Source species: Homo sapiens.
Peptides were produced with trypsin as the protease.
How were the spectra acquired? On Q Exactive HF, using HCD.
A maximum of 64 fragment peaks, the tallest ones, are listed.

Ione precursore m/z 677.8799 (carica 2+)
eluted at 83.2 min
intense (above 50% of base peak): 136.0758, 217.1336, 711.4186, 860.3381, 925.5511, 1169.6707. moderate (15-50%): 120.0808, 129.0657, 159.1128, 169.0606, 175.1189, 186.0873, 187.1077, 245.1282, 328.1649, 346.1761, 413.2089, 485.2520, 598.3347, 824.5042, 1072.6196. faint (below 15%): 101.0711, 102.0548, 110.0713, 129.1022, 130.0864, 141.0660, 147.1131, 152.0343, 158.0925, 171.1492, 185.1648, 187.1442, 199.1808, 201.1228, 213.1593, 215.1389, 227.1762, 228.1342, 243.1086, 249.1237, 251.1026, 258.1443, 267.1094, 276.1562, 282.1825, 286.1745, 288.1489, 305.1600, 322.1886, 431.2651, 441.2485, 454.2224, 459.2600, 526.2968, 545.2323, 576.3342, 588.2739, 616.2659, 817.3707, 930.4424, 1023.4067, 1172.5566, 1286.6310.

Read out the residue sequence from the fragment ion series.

The precursor's neutral mass is 1353.745 Da, given m/z 677.8799 and charge 2+.

Starting from water plus a proton (19.018), the y series reads from the C-terminus:
y1 175.1189: +156.1011 = R
y2 322.1886: +147.0697 = F
y3 485.2520: +163.0634 = Y
y4 598.3347: +113.0827 = L/I
y5 711.4186: +113.0839 = L/I
y6 824.5042: +113.0856 = L/I
y7 925.5511: +101.0469 = T
y8 1072.6196: +147.0685 = F
y9 1169.6707: +97.0511 = P
The last y ion falls 185.08 short of MH+, which corresponds to maybe A + N, or G + Q; order not shown

From these steps alone: [185.08 Da]PFTLLLYFR. L is written for L/I.

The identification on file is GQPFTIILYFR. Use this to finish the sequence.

The gap of 185.08 is GQ, calculated 185.080.
Total: 1353.745 Da calculated, 1353.745 Da from the precursor.

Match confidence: 99%
Fragment annotation: y9 = 1169.6707; y7 = 925.5511; immonium Y = 136.0758; PF-CO internal = 217.1336; y5 = 711.4186; b2 = 186.0873; b2-NH3 = 169.0606; y8 = 1072.6196; PF internal = 245.1282; y6 = 824.5042; y4 = 598.3347; PFT internal = 346.1761; immonium F = 120.0808; y3 = 485.2520; y1 = 175.1189; PFT-H2O internal = 328.1649; PFTI internal = 459.2600; y9-H2O++ = 576.3342; a2 = 158.0925; TI-CO internal = 187.1442; immonium Q = 101.0711; II-CO internal = 199.1808; y2 = 322.1886; y2-NH3 = 305.1600; TI internal = 215.1389; II internal = 227.1762; FT internal = 249.1237